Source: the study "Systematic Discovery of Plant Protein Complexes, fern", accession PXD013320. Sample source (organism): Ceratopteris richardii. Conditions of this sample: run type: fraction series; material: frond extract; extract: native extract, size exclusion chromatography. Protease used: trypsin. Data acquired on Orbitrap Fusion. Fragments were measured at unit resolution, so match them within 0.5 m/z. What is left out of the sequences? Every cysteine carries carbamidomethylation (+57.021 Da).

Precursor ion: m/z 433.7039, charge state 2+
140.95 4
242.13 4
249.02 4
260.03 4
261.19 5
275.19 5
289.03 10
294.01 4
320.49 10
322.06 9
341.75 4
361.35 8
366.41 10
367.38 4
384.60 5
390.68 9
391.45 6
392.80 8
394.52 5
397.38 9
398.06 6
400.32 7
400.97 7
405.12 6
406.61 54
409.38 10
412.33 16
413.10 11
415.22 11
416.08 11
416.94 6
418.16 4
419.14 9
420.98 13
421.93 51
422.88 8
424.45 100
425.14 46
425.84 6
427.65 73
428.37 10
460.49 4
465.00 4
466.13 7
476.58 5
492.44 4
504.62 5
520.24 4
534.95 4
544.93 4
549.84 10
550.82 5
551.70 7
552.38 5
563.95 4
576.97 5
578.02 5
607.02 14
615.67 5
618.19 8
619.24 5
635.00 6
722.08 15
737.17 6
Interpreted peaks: 322.06 = y2 | 420.98 = y3 | 549.84 = y4 | 607.02 = y5 | 722.08 = y6 | 544.93 = b6 | 424.45 = parent-H2O 2+
Best match: GSDGEVFR (0.99)
Molecular formula: C36H55N11O14
Monoisotopic mass: 865.3930 Da
Precursor mass error: +0.3 ppm
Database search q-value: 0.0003
Species: Ceratopteris richardii
Order taken from the database: G1-S2, F7-R8